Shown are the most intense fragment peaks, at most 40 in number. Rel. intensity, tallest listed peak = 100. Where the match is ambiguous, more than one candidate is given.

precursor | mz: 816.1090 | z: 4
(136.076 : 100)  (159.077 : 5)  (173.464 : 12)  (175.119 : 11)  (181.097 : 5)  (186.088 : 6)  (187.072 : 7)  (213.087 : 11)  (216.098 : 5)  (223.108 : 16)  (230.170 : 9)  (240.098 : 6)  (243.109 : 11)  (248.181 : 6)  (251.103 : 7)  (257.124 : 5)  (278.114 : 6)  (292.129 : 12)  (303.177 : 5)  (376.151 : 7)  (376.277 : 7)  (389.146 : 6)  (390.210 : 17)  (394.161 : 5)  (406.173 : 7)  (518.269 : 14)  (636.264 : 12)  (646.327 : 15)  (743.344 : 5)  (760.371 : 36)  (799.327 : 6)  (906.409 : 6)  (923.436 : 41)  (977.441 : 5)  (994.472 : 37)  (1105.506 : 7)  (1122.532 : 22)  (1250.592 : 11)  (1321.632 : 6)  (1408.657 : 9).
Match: (ac)-TSYNQYGQGEAASYYQSAQQAYNQQSQR (confidence 99%)
Modifications: acetylation on the N-terminus
Molecular formula: C138H197N41O52
Theoretical neutral mass: 3260.4031 Da
Bonds covered: 15 of 27
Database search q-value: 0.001
Protein's organism: Chaetomium thermophilum
Measured neutral mass: 3260.407 Da
Residues whose order the peaks leave open: T1-Y3, N4-Q5, G7-Q16
Identified fragments:
(136.076 : 100) [Y immonium]  (159.077 : 5) [int. AS]  (173.464 : 12) [n/a]  (175.119 : 11) [y(1)]  (181.097 : 5) [n/a]  (186.088 : 6) [int. GQ]  (187.072 : 7) [int. GE]  (213.087 : 11) [b(2)-H2O]  (216.098 : 5) [int. QS]  (223.108 : 16) [int. SY-CO]  (230.170 : 9) [n/a]  (240.098 : 6) [n/a]  (243.109 : 11) [int. NQ]  (248.181 : 6) [n/a]  (251.103 : 7) [int. SY]  (257.124 : 5) [int. QQ]  (278.114 : 6) [int. YN]  (292.129 : 12) [int. QY]  (303.177 : 5) [y(2)]  (376.151 : 7) [b(3)-H2O]  (376.277 : 7) [n/a]  (389.146 : 6) [n/a]  (390.210 : 17) [y(3)]  (394.161 : 5) [b(3)]  (406.173 : 7) [int. YNQ]  (518.269 : 14) [y(4)]  (636.264 : 12) [b(5)]  (646.327 : 15) [y(5)]  (743.344 : 5) [y(6)-NH3]  (760.371 : 36) [y(6)]  (799.327 : 6) [b(6)]  (906.409 : 6) [y(7)-NH3]  (923.436 : 41) [y(7)]  (977.441 : 5) [y(8)-NH3]  (994.472 : 37) [y(8)]  (1105.506 : 7) [y(9)-NH3]  (1122.532 : 22) [y(9)]  (1250.592 : 11) [y(10)]  (1321.632 : 6) [y(11)]  (1408.657 : 9) [y(12)].

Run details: The sample derives from Thermochaetoides thermophila. Sample details: strain: CGMCC 3.17990; material: mycelium; medium: CCM medium; time: 3 days growth; temperature: 30, 50 and 55 °C mixed in one TMT set; fraction: 1. Protein digestion was performed with trypsin. The fragmentation method was HCD, and the measurements were made on Q Exactive Plus.